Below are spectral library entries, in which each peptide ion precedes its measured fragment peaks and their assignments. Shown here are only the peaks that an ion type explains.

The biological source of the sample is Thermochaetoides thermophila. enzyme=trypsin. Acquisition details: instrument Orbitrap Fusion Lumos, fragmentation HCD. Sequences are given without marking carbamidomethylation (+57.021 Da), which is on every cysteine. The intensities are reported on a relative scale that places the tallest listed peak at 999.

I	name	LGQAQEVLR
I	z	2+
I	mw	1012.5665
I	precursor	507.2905
* 186.087;91 <internal GQ>
* 200.103;47 <internal QA>
* 240.098;19 <internal QE-H2O>
* 257.124;57 <internal GQA>
* 258.108;19 <internal QE>
* 271.176;65 <a3>
* 288.203;167 <y2>
* 299.171;224 <b3>
* 311.135;54 <internal AQE-H2O>
* 313.685;30 <y5-H2O^2+>
* 329.145;18 <internal AQE>
* 342.213;18 <a4>
* 370.208;64 <b4>
* 387.271;165 <y3>
* 413.232;359 <y7-H2O^2+>
* 422.238;38 <y7^2+>
* 442.236;66 <y8-NH3^2+>
* 498.778;33 <p-NH3^2+>
* 516.314;328 <y4>
* 626.362;33 <y5-H2O>
* 627.346;66 <y5-NH3>
* 644.372;515 <y5>
* 698.383;33 <y6-NH3>
* 715.408;999 <y6>
* 825.456;19 <y7-H2O>
* 826.440;93 <y7-NH3>
* 843.466;190 <y7>
* 883.461;185 <y8-NH3>
* 900.488;745 <y8>
Conf.: 99%

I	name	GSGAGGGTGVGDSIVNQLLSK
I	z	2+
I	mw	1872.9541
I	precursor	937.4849
* 184.071;139 <b3-H2O>
* 234.144;362 <y2>
* 243.108;127 <internal NQ>
* 255.108;124 <b4-H2O>
* 273.119;120 <b4>
* 312.130;121 <b5-H2O>
* 347.228;297 <y3>
* 356.193;91 <internal NQL>
* 369.151;156 <b6-H2O>
* 460.312;209 <y4>
* 527.220;180 <b8-H2O>
* 584.246;119 <b9-H2O>
* 588.373;99 <y5>
* 683.310;220 <b10-H2O>
* 702.413;460 <y6>
* 801.483;317 <y7>
* 914.569;99 <y8>
* 928.974;122 <p-NH3^2+>
* 1001.596;260 <y9>
* 1116.622;121 <y10>
* 1173.646;999 <y11>
* 1272.711;101 <y12>
* 1273.719;120 <y12 M+1>
* 1329.736;341 <y13>
* 1430.785;135 <y14>
* 1487.807;95 <y15>
Conf.: 99%

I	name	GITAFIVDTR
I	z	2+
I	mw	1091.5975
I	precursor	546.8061
* 233.165;74 <internal FI-CO>
* 254.150;299 <b3-H2O>
* 261.160;51 <internal FI>
* 272.160;193 <b3>
* 276.167;686 <y2>
* 320.161;94 <internal TAF>
* 325.187;219 <b4-H2O>
* 343.198;36 <b4>
* 375.711;48 <y6^2+>
* 391.194;109 <y3>
* 462.271;41 <a5>
* 472.255;57 <b5-H2O>
* 490.262;427 <b5>
* 603.346;631 <b6>
* 733.388;39 <y6-NH3>
* 750.414;999 <y6>
* 799.431;35 <b8-H2O>
* 821.451;479 <y7>
* 922.498;575 <y8>
Conf.: 99%

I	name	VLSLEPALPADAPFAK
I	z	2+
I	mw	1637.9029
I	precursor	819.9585
* 185.164;129 <a2>
* 201.123;308 <y2-NH3>
* 213.159;109 <b2>
* 243.133;82 <internal LE>
* 282.181;184 <b3-H2O>
* 284.123;54 <internal PAD>
* 300.191;127 <b3>
* 330.165;130 <internal SLE>
* 395.264;67 <b4-H2O>
* 443.249;92 <internal LSLE>
* 462.270;238 <y4>
* 524.309;58 <b5-H2O>
* 533.308;180 <y5>
* 710.407;48 <b7>
* 816.424;650 <y8>
* 929.510;81 <y9>
* 1097.598;999 <y11>
* 1226.637;85 <y12>
* 1426.751;63 <y14>
Conf.: 99%

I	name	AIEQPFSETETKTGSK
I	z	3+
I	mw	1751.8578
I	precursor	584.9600
* 185.128;375 <b2>
* 217.133;230 <internal PF-CO>
* 240.097;272 <internal EQ-H2O>
* 243.134;33 <internal IE>
* 245.128;132 <internal PF>
* 258.108;221 <internal EQ>
* 291.166;36 <y3>
* 314.171;88 <b3>
* 331.197;24 <internal TKT>
* 332.160;38 <internal PFS>
* 392.214;86 <y4>
* 442.229;34 <b4>
* 461.202;27 <internal PFSE>
* 520.307;47 <y5>
* 534.264;90 <y10^2+>
* 607.798;118 <y11^2+>
* 621.356;108 <y6>
* 647.318;135 <y12-H2O^2+>
* 656.324;999 <y12^2+>
* 711.348;182 <y13-H2O^2+>
* 711.844;315 <y13-NH3^2+>
* 720.354;23 <y13^2+>
* 750.397;83 <y7>
* 775.869;124 <y14-H2O^2+>
* 784.875;163 <y14^2+>
* 851.446;191 <y8>
* 980.488;77 <y9>
* 1049.516;25 <y10-H2O>
* 1067.521;367 <y10>
* 1214.588;110 <y11>
* 1311.641;240 <y12>
Conf.: 99%

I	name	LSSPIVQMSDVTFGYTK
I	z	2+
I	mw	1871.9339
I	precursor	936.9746
* 183.113;128 <b2-H2O>
* 183.149;495 <internal PI-CO>
* 185.092;113 <internal SP>
* 211.144;691 <internal PI>
* 228.134;146 <internal VQ>
* 248.161;241 <y2>
* 270.145;192 <b3-H2O>
* 280.165;224 <internal SPI-H2O>
* 298.176;255 <internal SPI>
* 310.212;327 <internal PIV>
* 367.198;149 <b4-H2O>
* 438.270;179 <internal PIVQ>
* 468.245;313 <y4>
* 498.287;133 <b5>
* 615.314;290 <y5>
* 698.347;175 <y6-H2O>
* 716.360;314 <y6>
* 793.398;282 <y14^2+>
* 815.431;164 <y7>
* 930.460;165 <y8>
* 1017.488;711 <y9>
* 1148.529;999 <y10>
* 1258.584;196 <y11-H2O>
* 1259.570;431 <y11-NH3>
* 1276.586;728 <y11>
* 1375.655;494 <y12>
* 1376.656;586 <y12 M+1>
* 1585.791;174 <y14>
Conf.: 99%